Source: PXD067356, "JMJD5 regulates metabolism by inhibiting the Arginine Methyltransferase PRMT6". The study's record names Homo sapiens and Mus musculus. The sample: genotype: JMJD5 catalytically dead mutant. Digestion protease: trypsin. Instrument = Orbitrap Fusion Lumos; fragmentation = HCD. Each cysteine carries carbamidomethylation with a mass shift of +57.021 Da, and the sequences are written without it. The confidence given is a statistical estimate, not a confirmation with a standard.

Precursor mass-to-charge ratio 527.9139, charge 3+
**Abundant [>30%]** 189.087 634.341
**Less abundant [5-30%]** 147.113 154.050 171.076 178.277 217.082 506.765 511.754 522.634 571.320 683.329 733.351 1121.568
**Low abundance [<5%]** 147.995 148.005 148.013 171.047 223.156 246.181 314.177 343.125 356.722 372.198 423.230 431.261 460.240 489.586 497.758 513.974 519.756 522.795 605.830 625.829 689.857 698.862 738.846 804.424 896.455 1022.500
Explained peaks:
ion	m/z
y12-H3PO4++	634.341
a2	189.087
y10++	571.320
b2	217.082
y12++	683.329
y1	147.113
y13-H3PO4++	698.862
y11-H3PO4++	605.830
b4-H3PO4	343.125
y13-H2O++	738.846
y2	246.181
y4	431.261
y9++	522.795
internal SQR	372.198
Possible identities: {"SEGS[+79.9663]PSQRLENAVK": 0.99}
Mods: phosphorylation on S4
Calculated monoisotopic mass: 1580.7196 Da
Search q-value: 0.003
Stretches of unproven order: S1-E2, G3-S4, S6-E10, N11-A12